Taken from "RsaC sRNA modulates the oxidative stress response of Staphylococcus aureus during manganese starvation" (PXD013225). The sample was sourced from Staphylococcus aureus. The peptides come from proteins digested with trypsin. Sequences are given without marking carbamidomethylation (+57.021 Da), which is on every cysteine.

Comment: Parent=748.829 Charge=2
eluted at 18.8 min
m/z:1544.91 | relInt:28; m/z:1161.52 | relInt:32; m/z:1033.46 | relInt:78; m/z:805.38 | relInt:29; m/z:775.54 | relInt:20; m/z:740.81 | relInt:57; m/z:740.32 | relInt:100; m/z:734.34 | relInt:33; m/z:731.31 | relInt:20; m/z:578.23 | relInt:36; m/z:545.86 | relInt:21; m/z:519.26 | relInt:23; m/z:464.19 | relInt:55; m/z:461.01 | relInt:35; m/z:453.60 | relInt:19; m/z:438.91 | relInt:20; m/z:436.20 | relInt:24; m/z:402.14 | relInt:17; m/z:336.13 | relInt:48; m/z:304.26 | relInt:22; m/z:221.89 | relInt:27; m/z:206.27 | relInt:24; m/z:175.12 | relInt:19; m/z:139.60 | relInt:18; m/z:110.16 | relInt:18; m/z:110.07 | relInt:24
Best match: (pyro)-QSHQNNATNNTER
Confidence: high, 99%
Elemental formula: C57H89N23O25
Share of listed intensity explained: 59%
Bonds covered: 7 of 12
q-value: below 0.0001
Precursor neutral mass: 1495.643 Da
Residues whose order the peaks leave open: Q1-H3, T8-N9, N10-E12
Annotation:
740.32 p-NH3²⁺
1033.46 y9
464.19 b4
336.13 b3
578.23 b5
734.34 y6
1161.52 y10
805.38 y7
110.07 immonium H
436.20 a4
519.26 y4
175.12 y1